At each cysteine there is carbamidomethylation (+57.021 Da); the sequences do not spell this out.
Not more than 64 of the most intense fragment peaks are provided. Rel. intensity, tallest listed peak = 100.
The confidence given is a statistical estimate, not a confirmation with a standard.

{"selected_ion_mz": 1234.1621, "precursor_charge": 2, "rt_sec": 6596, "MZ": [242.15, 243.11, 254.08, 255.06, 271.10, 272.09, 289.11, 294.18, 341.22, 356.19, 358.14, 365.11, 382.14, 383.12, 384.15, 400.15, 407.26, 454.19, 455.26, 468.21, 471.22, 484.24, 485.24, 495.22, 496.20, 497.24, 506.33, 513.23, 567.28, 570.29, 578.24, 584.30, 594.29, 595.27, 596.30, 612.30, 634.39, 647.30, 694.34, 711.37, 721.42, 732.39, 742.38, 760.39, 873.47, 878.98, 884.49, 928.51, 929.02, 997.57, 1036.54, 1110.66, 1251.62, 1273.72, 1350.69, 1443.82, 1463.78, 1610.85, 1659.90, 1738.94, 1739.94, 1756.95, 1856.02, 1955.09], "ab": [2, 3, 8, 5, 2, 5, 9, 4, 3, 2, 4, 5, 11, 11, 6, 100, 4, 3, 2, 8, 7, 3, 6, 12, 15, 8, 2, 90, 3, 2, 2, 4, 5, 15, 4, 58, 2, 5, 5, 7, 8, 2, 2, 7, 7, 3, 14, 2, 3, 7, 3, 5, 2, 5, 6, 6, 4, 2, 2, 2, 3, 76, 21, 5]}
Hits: {"(+42.01)-DNQLVVPSEGLYLIYSQVLFK": "99%"}
PTMs: acetylation on the N-terminus
Calculated monoisotopic mass: 2466.3046 Da
Intensity explained: 85%
Protein: Tumor necrosis factor (TNF, P01375)
Neutral mass: 2466.310 Da
Fragment matches: int. QL = 242.15, int. NQ = 243.11, b(2)-H2O = 254.08, b(2)-NH3 = 255.06, b(2) = 272.09, y(2) = 294.18, int. QLV = 341.22, int. NQL = 356.19, b(3)-H2O = 382.14, b(3)-NH3 = 383.12, b(3) = 400.15, y(3) = 407.26, int. NQLV = 455.26, int. PSEGL = 484.24, a(4) = 485.24, b(4)-H2O = 495.22, b(4)-NH3 = 496.20, y(4) = 506.33, b(4) = 513.23, a(5) = 584.30, b(5)-H2O = 594.29, b(5)-NH3 = 595.27, b(5) = 612.30, y(5) = 634.39, int. PSEGLY = 647.30, b(6)-NH3 = 694.34, b(6) = 711.37, y(6) = 721.42, y(15)²⁺ = 878.98, y(7) = 884.49, y(16)²⁺ = 928.51, y(16)²⁺ iso1 = 929.02, y(8) = 997.57, y(9) = 1110.66, y(10) = 1273.72, y(12) = 1443.82, y(14) = 1659.90, y(15)-H2O = 1738.94, y(15)-H2O iso1 = 1739.94, y(15) = 1756.95, y(16) = 1856.02, y(17) = 1955.09

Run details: In terms of species, the sample is from Homo sapiens. Conditions of this sample: strain: A549; material: cells; treatment: TNF-alpha; extract: FLAG-TNF receptor complex pull-down, in-gel digestion; method: SILAC labelling; fraction: 8. The protease here was trypsin. Fragmentation was carried out by HCD.